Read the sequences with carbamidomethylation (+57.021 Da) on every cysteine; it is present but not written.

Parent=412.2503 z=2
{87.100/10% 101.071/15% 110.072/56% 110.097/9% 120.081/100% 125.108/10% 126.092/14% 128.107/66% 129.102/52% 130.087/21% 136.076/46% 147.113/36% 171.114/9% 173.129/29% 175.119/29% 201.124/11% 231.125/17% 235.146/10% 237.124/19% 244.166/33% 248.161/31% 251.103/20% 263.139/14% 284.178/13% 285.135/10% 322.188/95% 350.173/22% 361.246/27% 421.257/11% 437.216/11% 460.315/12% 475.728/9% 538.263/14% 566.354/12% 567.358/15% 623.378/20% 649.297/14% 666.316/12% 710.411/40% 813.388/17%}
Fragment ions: 129.102 is y1-H2O+; 130.087 is y1-NH3+; 136.076 is immonium Y; 147.113 is y1+; 173.129 is a2+; 201.124 is b2+; 248.161 is y2+; 350.173 is int(SYV); 361.246 is y3+; 460.315 is y4+; 623.378 is y5+; 710.411 is y6+
Assignment: LSYVLTK [99%]
PTMs: none | Calculated monoisotopic mass: 822.4851 Da | Precursor error: +1.1 ppm | Cleavages seen: 6 of 6 | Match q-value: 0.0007 | Neutral mass: 822.486 Da | Stretches of unproven order: none

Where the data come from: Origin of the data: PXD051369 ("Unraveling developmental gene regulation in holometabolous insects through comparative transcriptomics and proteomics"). The sample was prepared from Bombyx mori. Recorded for this sample: material: whole animal; time: pupa, day 3 post-pupation; stage: pupa. Digested with trypsin. Acquired on Orbitrap Exploris 480 with HCD.